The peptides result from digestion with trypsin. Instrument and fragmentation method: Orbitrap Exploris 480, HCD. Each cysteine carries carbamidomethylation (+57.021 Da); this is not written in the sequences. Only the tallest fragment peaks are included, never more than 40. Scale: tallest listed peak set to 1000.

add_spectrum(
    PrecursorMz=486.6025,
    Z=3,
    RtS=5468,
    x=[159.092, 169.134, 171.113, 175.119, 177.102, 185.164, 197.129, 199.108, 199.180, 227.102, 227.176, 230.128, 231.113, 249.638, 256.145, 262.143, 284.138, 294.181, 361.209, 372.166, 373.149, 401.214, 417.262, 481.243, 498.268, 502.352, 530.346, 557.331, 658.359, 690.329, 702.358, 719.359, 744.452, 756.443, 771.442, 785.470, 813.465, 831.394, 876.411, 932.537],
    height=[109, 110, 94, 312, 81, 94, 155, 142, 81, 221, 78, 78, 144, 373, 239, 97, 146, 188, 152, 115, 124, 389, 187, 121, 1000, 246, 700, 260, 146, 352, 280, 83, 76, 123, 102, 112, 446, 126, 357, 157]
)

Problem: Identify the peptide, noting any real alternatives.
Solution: RFLLPEGFPPER
Match probability: 0.99

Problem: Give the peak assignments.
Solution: y1 (175.119), internal-PE-CO (199.108), internal-LL-CO (199.180), internal-PE (227.102), internal-LL (227.176), y4^2 (249.638), y3 (401.214), b3 (417.262), y4-NH3 (481.243), y4 (498.268), a4 (502.352), b4 (530.346), y6 (702.358), b6 (756.443), a7 (785.470), b7 (813.465), y7 (831.394)

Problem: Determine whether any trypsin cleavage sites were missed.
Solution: 1, on the C-terminal side of R1.

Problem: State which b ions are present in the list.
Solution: b3, b4, b6 and b7.

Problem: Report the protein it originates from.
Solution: 19.5 kDa heat shock protein (D2J4T8), residues 118 to 129; the same sequence is also encoded elsewhere (other genes: 1).

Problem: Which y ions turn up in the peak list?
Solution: y1, y3, y4, y6 and y7.